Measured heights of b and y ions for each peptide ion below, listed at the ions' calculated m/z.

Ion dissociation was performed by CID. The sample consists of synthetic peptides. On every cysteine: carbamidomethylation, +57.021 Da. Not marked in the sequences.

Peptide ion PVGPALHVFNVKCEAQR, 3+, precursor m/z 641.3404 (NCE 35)
197.128 1 b2
252.132 1 y4++
254.150 2 b3
303.178 1 y2
332.148 1 y5++
336.695 1 b7++
351.203 1 b4
374.215 1 y3
386.229 1 b8++
396.195 1 y6++
422.240 1 b5
502.751 1 y8++
503.257 1 y4
516.785 2 b10++
535.324 2 b6
566.319 2 b11++
576.285 32 y9++
625.819 4 y10++
663.288 6 y5
672.383 1 b7
694.349 10 y11++
710.382 1 b13++
750.891 4 y12++
771.451 1 b8
774.903 1 b14++
786.409 2 y13++
791.383 3 y6
810.422 1 b15++
834.936 17 y14++
863.446 100 y15++
874.451 1 b16++
890.451 1 y7
912.981 12 y16++
918.520 3 b9
1004.494 1 y8
1032.562 1 b10
1131.631 1 b11
1151.563 2 y9
1250.631 1 y10
1259.726 1 b12
1387.690 1 y11
1500.774 1 y12

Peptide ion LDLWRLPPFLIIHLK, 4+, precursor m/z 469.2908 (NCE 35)
130.602 1 y2++
133.090 1 y3+++
147.113 3 y1
199.132 68 y3++
208.479 1 y5+++
229.118 17 b2
246.174 3 y6+++
255.674 2 y4++
260.197 4 y2
295.197 3 y7+++
312.216 13 y5++
327.548 2 y8+++
342.202 8 b3
342.695 8 b5++
359.899 12 y9+++
368.758 19 y6++
397.256 13 y3
397.594 13 y10+++
399.237 35 b6++
442.292 50 y7++
447.763 19 b7++
449.627 15 y11+++
490.818 21 y8++
496.290 5 b8++
510.340 32 y4
511.654 23 y12+++
528.282 1 b4
539.345 34 y9++
549.348 100 y13+++
569.824 41 b9++
576.683 3 b14+++
587.691 58 y14+++
595.887 5 y10++
623.424 31 y5
626.366 28 b10++
682.908 6 b11++
684.383 5 b5
736.508 9 y6
739.450 1 b12++
766.977 3 y12++
797.467 5 b6
807.980 2 b13++
823.519 1 y13++
881.032 1 y14++
883.576 1 y7
894.520 1 b7
980.629 1 y8
1138.641 2 b9
1251.725 1 b10

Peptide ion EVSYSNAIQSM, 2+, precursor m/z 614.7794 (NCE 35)
229.118 3 b2
237.090 42 y2
316.150 4 b3
365.149 53 y3
478.233 41 y4
479.214 13 b4
549.270 43 y5
566.246 18 b5
663.313 18 y6
680.289 24 b6
750.345 22 y7
751.326 42 b7
864.410 83 b8
913.408 8 y8
992.468 100 b9
1000.440 10 y9
1079.500 36 b10
1099.509 1 y10

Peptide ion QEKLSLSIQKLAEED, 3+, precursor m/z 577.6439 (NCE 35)
250.147 1 b4++
258.108 1 b2
263.087 7 y2
293.663 1 b5++
350.205 3 b6++
386.203 2 b3
392.130 13 y3
393.721 7 b7++
416.706 12 y7++
450.263 16 b8++
463.167 15 y4
473.248 19 y8++
499.287 6 b4
514.293 20 b9++
516.764 10 y9++
576.251 1 y5
578.340 1 b10++
586.320 2 b5
616.822 5 y11++
634.882 9 b11++
670.401 64 b12++
673.364 3 y12++
699.404 11 b6
704.346 25 y6
734.922 84 b13++
737.412 4 y13++
786.436 11 b7
799.443 100 b14++
801.933 4 y14++
832.405 33 y7
899.520 6 b8
945.489 5 y8
1027.578 3 b9
1032.521 1 y9

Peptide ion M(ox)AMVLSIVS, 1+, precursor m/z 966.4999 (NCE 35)
318.202 1 y3
350.120 4 b3
405.234 1 y4
449.189 7 b4
518.318 9 y5
562.273 22 b5
617.387 4 y6
649.305 18 b6
748.427 17 y7
762.389 53 b7
861.457 100 b8

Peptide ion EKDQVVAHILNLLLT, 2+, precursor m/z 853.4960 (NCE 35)
258.145 1 b2
346.234 1 y3
373.172 1 b3
454.235 2 b8++
459.318 1 y4
501.230 1 b4
504.316 1 y9++
553.850 1 y10++
567.319 2 b10++
573.361 1 y5
600.299 1 b5
603.384 1 y11++
624.341 3 b11++
667.414 3 y12++
680.883 14 b12++
686.445 2 y6
699.367 2 b6
724.927 1 y13++
737.425 36 b13++
770.404 5 b7
788.975 1 y14++
793.967 100 b14++
799.529 1 y7
907.463 3 b8
936.588 3 y8
1007.625 4 y9
1020.547 4 b9
1106.693 2 y10
1133.631 7 b10
1205.762 1 y11
1247.674 3 b11
1333.820 1 y12
1360.758 4 b12
1448.847 1 y13
1473.842 2 b13

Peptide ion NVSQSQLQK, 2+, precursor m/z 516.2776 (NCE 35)
147.113 1 y1
214.119 26 b2
275.171 3 y2
301.151 3 b3
302.177 1 y5++
366.206 1 y6++
388.255 5 y3
409.722 4 y7++
429.209 3 b4
459.256 7 y8++
603.346 12 y5
644.300 2 b6
731.405 9 y6
757.384 5 b7
818.437 100 y7
885.442 10 b8
917.505 1 y8

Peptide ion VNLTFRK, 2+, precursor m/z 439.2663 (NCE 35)
147.113 3 y1
214.119 62 b2
276.169 1 y4++
303.214 3 y2
327.203 13 b3
332.711 16 y5++
366.214 2 b6++
389.732 78 y6++
428.250 4 b4
450.282 22 y3
551.330 88 y4
575.319 1 b5
664.414 100 y5
731.420 16 b6
778.457 12 y6

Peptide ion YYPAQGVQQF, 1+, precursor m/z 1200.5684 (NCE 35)
422.203 1 y3
424.187 1 b3
495.224 1 b4
521.272 1 y4
578.293 2 y5
623.282 3 b5
680.304 2 b6
706.352 7 y6
777.389 1 y7
779.372 11 b7
874.442 100 y8
907.431 8 b8
1035.489 17 b9
1037.505 2 y9

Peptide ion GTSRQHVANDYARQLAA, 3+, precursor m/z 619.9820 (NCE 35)
246.108 1 b3
274.176 2 y3
315.190 1 y6++
334.167 8 b6++
383.701 29 b7++
396.722 3 y7++
402.210 2 b4
402.235 2 y4
419.220 23 b8++
454.235 4 y8++
476.241 8 b9++
511.257 9 y9++
530.268 5 b5
533.755 28 b10++
546.775 10 y10++
558.336 9 y5
596.309 19 y11++
615.286 1 b11++
629.373 4 y6
664.839 4 y12++
667.327 13 b6
766.395 4 b7
792.436 12 y7
806.919 4 y14++
837.433 6 b8
849.427 100 b15++
850.435 20 y15++
884.945 18 b16++
907.463 6 y8
951.476 4 b9
1021.506 14 y9
1066.502 3 b10
1092.543 13 y10
1191.612 1 y11

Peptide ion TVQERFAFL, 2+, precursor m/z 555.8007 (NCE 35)
201.123 14 b2
279.170 62 y2
329.182 5 b3
350.207 3 y3
381.201 2 b6++
416.719 10 b7++
455.743 79 y7++
458.225 4 b4
490.253 89 b8++
497.276 14 y4
505.277 3 y8++
614.326 16 b5
653.377 8 y5
761.394 14 b6
782.420 19 y6
832.431 100 b7
910.478 72 y7
979.500 24 b8
1009.547 1 y8